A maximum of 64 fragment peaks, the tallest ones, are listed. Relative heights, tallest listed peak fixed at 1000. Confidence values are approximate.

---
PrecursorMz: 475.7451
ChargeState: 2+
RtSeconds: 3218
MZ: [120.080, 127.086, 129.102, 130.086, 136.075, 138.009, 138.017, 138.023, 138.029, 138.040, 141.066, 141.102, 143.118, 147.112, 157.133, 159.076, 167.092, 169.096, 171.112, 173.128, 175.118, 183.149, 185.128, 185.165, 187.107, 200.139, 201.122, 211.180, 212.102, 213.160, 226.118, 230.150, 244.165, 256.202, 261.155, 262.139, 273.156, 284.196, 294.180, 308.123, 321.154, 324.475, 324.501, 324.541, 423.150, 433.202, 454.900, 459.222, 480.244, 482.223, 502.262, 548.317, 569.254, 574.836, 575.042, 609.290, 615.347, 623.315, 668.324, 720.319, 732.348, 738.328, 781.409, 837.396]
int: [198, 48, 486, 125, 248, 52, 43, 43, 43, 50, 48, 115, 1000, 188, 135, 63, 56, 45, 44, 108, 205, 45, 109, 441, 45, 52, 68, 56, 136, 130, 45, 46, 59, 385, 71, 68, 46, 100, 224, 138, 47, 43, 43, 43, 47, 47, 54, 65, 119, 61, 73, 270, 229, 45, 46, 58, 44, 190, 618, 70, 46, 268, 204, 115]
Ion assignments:
  120.08 immonium F
  129.10 y1-H2O
  130.09 y1-NH3
  147.11 y1
  185.17 a2
  213.16 b2
  294.18 y2
  480.24 y4
  609.29 y5
  720.32 y6-H2O
  738.33 y6
  837.40 y7
Match: LVEEADFK (confident)
Theoretical neutral mass: 949.4757 Da; Observed mass: 949.476 Da; Stretches of unproven order: A5-D6

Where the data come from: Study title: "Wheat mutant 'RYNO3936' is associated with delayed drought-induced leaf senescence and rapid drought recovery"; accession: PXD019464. Taxonomy: Triticum aestivum. Conditions of this sample: material: leaf. Cleaved with trypsin. Instrument used: Orbitrap Fusion.